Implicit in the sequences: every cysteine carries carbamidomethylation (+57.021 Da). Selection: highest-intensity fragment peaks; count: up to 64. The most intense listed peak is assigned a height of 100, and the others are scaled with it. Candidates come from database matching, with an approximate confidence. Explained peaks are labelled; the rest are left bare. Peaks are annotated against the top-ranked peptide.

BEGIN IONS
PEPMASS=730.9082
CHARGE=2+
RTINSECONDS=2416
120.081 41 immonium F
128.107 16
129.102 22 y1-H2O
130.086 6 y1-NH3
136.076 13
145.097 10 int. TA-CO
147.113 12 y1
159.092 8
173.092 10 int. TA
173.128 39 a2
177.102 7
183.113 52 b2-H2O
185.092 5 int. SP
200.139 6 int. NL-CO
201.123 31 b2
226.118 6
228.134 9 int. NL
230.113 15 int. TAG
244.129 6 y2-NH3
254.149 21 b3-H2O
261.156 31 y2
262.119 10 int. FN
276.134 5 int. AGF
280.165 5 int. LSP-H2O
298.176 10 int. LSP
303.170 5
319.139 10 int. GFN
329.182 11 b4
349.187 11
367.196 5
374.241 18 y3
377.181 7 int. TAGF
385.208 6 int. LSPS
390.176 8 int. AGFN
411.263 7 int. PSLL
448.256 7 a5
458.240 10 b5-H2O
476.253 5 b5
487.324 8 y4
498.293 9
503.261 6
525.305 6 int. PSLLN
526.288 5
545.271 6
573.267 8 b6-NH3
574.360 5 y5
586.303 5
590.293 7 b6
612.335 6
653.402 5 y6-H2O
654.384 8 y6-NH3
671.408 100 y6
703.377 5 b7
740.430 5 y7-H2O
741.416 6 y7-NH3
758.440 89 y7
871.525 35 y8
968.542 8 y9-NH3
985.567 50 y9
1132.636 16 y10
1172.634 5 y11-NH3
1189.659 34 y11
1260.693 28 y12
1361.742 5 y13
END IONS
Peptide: VTAGFNLSPSLLNK
Assignment confidence: 99%
Theoretical neutral mass: 1459.8035 Da
Mass error: -1.1 ppm
Matched intensity: 89%
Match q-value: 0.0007
Measured neutral mass: 1459.802 Da

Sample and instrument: The protein sample was treated with trypsin for digestion. Mass spectrometer: Q Exactive HF. Fragmentation method: HCD.